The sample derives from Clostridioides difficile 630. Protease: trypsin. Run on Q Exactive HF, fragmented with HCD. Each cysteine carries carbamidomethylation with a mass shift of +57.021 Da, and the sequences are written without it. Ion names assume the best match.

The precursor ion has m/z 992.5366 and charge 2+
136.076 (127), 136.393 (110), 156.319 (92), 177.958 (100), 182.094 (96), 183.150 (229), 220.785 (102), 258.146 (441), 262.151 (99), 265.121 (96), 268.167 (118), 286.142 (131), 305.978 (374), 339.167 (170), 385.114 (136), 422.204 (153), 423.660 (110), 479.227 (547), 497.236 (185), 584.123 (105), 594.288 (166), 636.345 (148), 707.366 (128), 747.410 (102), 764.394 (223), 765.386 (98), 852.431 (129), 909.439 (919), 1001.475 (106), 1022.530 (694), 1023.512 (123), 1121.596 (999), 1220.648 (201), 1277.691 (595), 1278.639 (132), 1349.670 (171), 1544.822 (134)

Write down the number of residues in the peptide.
It contains 20 residues.

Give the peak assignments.
258.146 (int IGS), 262.151 (y2), 268.167 (int GPL), 339.167 (b3), 422.204 (b4-H2O), 479.227 (b5-H2O), 497.236 (b5), 594.288 (b6), 636.345 (y6), 707.366 (b7), 764.394 (b8), 765.386 (y7), 852.431 (y8), 909.439 (y9), 1022.530 (y10), 1121.596 (y11), 1220.648 (y12), 1277.691 (y13), 1544.822 (y16)

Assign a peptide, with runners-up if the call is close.
[Gln->pyro-Glu]-QNLTGPLGVVIGSEGFGISR (prob. 90%)

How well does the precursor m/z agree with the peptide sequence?
The error is +8.1 ppm, given a calculated m/z of 992.5285.